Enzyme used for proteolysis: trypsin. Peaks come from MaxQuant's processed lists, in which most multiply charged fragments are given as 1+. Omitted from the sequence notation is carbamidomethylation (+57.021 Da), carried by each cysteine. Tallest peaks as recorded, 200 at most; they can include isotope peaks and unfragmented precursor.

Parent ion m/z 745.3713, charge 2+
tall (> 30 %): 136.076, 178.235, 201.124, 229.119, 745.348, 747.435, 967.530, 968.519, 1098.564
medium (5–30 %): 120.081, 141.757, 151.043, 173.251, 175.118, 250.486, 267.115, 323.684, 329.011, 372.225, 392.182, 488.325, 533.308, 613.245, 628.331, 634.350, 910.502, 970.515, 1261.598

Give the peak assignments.
y1+ (175.12) | y5+ (533.31) | y6+ (634.35) | y7+ (747.44) | y8+ (910.50) | y9+ (967.53) | y10+ (1098.56) | b2+ (229.12) | b3+ (392.18) | a2+ (201.12) | immonium Y (136.08)

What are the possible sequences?
DLYMGYLTGTTVR
P(correct): 99%

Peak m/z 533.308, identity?
Ion y5+ is the peak at m/z 533.308: the last 5 residues (GTTVR), charge 1+.

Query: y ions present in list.
y1, y5, y6, y7, y8, y9 and y10.

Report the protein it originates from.
DNA repair and recombination protein RAD54-like (LOC113492122, A0A7E5VAD3, Trichoplusia ni), residues 440 to 452.

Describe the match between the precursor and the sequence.
The computed m/z is 745.3714; the error is therefore -0.1 ppm.